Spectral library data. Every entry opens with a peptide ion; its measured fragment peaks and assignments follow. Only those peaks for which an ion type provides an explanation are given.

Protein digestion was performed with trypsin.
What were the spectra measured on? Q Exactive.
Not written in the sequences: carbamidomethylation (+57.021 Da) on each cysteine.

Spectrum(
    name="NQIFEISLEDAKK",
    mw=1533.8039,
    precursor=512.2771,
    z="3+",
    productMz=[101.071, 101.108, 102.055, 120.081, 129.103, 130.087, 147.113, 173.129, 200.139, 201.124, 215.139, 226.083, 233.165, 243.110, 243.133, 249.124, 261.160, 275.208, 277.120, 346.246, 356.192, 390.201, 445.192, 461.272, 507.778, 572.301, 590.316, 703.397, 790.428, 903.506, 1032.553],
    y=[8.8, 4.1, 17.8, 100.0, 94.4, 27.3, 35.7, 28.6, 11.3, 24.4, 12.4, 19.3, 17.7, 40.4, 7.2, 22.1, 15.0, 15.8, 40.7, 16.6, 13.5, 6.6, 4.1, 13.0, 4.1, 15.3, 41.4, 17.6, 58.2, 26.5, 5.1],
    annotation=["imm Q", "imm K", "imm E", "imm F", "y1-18", "y1-17", "y1", "int. IS-28", "int. AK", "int. IS", "int. EI-28", "b2-17", "int. IF-28", "b2", "int. EI", "int. FE-28", "int. IF", "y2", "int. FE", "y3", "b3", "int. IFE", "int. SLED", "y4", "y9-18^2", "y5-18", "y5", "y6", "y7", "y8", "y9"]
)
Assignment confidence: confident, 99%

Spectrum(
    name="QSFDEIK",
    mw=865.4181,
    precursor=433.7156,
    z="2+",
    productMz=[101.070, 102.055, 120.081, 129.102, 130.086, 147.112, 198.086, 199.072, 216.096, 260.197, 371.227, 460.181, 486.249, 504.270, 589.225, 738.361],
    y=[9.0, 42.4, 100.0, 72.4, 76.8, 78.9, 14.5, 20.6, 22.6, 32.7, 12.0, 22.4, 15.3, 32.7, 28.5, 6.9],
    annotation=["a1", "imm E", "imm F", "y1-18", "y1-17", "y1", "b2-18", "b2-17", "b2", "y2", "y3-18", "b4-18", "y4-18", "y4", "b5-18", "y6"]
)
Assignment confidence: confident, 99%

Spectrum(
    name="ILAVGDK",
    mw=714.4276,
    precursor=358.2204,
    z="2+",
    productMz=[129.102, 130.086, 147.112, 199.180, 227.174, 244.128, 262.139, 298.212, 301.150, 319.160, 343.160, 418.229, 489.266, 602.348],
    y=[41.5, 29.1, 55.9, 100.0, 30.0, 4.6, 23.0, 4.1, 4.9, 92.7, 6.7, 45.6, 78.5, 45.9],
    annotation=["y1-18", "y1-17", "y1", "a2", "b2", "y2-18", "y2", "b3", "y3-18", "y3", "int. AVGD", "y4", "y5", "y6"]
)
Assignment confidence: confident, 99%

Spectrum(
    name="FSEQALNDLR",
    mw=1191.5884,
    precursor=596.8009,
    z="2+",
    productMz=[101.071, 120.081, 157.134, 175.118, 185.129, 200.103, 201.123, 207.112, 217.098, 229.118, 235.107, 240.097, 258.107, 271.176, 288.202, 343.158, 345.139, 403.228, 406.222, 500.246, 517.272, 630.354, 701.392, 811.439, 812.426, 829.452, 940.480, 958.497, 1045.519],
    y=[9.2, 100.0, 3.8, 24.9, 2.4, 2.1, 5.4, 29.1, 17.7, 2.0, 9.1, 11.4, 4.7, 4.1, 79.2, 3.3, 2.1, 2.9, 3.1, 5.7, 16.0, 28.5, 45.0, 3.8, 17.0, 23.3, 2.7, 18.4, 19.3],
    annotation=["imm Q", "imm F", "int. AL-28", "y1", "int. AL", "int. QA", "int. DL-28", "a2", "b2-18", "int. DL", "b2", "int. EQ-18", "int. EQ", "y2-17", "y2", "int. LND", "int. SEQ", "y3", "y7-18^2", "y4-17", "y4", "y5", "y6", "y7-18", "y7-17", "y7", "y8-18", "y8", "y9"]
)
Assignment confidence: confident, 99%